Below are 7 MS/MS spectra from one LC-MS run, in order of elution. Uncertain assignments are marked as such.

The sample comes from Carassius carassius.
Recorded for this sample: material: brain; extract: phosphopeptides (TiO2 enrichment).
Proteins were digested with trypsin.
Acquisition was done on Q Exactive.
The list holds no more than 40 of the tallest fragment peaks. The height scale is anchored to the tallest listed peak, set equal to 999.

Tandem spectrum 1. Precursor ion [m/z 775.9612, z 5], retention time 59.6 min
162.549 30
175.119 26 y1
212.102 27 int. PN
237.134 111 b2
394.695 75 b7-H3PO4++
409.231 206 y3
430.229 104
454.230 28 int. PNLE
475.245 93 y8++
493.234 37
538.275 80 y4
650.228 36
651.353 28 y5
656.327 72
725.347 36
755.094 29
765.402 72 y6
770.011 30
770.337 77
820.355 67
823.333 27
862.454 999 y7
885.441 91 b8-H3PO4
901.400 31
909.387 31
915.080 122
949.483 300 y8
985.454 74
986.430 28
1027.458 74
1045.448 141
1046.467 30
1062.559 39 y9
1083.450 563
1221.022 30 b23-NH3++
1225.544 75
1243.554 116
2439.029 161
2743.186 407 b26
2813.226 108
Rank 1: VHC[Carbamidomethyl]KS[Phospho]PPPPSANTGSSYHPSSTTIGDALSPNLEPHR (confidence 75%)

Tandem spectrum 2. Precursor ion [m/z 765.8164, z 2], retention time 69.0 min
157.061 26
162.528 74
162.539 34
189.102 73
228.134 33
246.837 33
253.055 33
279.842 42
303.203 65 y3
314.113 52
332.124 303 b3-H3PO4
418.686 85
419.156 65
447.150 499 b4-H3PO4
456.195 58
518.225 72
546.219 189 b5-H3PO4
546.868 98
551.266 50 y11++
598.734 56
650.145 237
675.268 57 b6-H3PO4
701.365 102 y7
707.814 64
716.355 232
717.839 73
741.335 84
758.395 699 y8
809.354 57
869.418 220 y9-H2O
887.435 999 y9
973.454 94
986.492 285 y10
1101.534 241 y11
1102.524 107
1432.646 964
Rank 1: S[Phospho]FDDVEGGFGHGVK (confidence 90%)

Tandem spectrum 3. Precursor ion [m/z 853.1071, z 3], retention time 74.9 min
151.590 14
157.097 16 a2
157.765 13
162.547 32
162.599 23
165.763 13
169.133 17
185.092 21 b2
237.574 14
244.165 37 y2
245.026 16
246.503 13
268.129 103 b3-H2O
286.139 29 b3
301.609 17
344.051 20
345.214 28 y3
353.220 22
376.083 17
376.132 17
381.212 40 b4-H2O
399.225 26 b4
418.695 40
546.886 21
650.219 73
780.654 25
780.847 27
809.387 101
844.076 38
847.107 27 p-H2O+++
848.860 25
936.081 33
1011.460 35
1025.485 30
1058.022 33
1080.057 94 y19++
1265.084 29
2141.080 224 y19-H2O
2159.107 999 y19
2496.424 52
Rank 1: SPTLPDNEKGQLDKQAETFITPK (confidence 60%)

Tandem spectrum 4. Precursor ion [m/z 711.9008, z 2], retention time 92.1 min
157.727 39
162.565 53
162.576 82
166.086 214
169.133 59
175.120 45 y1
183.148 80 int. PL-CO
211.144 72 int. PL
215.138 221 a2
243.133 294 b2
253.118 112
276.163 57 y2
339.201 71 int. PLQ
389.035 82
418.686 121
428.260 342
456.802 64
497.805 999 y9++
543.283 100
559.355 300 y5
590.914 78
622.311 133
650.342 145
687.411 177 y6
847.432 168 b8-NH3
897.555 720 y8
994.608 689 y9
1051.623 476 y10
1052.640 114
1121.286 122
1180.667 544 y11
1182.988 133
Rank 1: LEEGPPLQAVLTR (confidence 99%)

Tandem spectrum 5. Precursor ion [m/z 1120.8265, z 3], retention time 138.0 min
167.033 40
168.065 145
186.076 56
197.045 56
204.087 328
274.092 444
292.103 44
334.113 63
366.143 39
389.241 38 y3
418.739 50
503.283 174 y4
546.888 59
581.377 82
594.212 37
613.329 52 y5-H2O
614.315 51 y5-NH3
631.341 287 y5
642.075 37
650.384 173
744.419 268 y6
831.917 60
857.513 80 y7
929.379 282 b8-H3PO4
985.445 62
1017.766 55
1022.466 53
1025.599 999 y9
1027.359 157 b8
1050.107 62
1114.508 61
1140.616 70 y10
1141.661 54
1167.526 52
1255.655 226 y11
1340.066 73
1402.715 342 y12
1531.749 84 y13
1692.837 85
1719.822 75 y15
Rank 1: SMEDFS[Phospho]HLPSTSQNSTEFDDPALIQNIEK (confidence 55%); or S[Phospho]MEDFSHLPSTSQNSTEFDDPALIQNIEK (confidence 35%)
These differ only in where the modification sits.

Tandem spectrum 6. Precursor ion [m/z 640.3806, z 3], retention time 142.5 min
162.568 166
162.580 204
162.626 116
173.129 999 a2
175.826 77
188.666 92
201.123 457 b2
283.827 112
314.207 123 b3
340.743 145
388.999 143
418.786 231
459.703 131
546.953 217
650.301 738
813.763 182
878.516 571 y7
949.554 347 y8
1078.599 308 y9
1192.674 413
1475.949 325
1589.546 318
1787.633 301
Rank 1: TVIVTTILEAPYVMLKK (confidence 90%)

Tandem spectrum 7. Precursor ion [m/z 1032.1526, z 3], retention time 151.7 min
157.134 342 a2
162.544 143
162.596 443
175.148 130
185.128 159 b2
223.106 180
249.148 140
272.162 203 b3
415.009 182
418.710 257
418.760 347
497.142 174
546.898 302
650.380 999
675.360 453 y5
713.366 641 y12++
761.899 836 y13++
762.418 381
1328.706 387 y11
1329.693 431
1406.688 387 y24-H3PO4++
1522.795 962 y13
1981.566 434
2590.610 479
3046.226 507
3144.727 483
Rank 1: ALSYDDNLERPMS[Phospho]PPPTDINISNLWR (confidence 55%)